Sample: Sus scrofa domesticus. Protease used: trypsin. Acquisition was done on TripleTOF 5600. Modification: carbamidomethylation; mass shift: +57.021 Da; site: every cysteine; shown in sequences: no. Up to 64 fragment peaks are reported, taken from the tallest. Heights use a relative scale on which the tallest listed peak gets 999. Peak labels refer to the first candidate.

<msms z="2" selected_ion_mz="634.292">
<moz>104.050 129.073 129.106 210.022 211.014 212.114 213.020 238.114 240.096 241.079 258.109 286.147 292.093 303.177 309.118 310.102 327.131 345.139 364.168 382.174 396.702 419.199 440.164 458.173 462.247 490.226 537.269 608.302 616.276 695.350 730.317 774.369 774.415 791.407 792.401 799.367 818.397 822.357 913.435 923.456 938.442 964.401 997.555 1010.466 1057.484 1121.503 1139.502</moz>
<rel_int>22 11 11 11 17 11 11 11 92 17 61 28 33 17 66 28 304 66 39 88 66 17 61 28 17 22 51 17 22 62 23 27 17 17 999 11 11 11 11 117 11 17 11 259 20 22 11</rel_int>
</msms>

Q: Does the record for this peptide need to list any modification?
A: No, there is none to report.

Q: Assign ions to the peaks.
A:
mz,ion
303.177,y2
537.269,y4
695.350,y6
792.401,y7
396.702,y7++
923.456,y8
1010.466,y9
258.109,b2
345.139,b3
286.147,y2-NH3
1121.503,y10-NH3
240.096,b2-H2O
241.079,b2-NH3
327.131,b3-H2O
458.173,b4-H2O
490.226,int(PSAYA)
104.050,imm. M

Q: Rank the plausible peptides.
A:
  EQSMPSAYAQR (99%)

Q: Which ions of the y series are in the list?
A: y2, y4, y6, y7, y8 and y9.

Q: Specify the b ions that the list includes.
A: b2 and b3.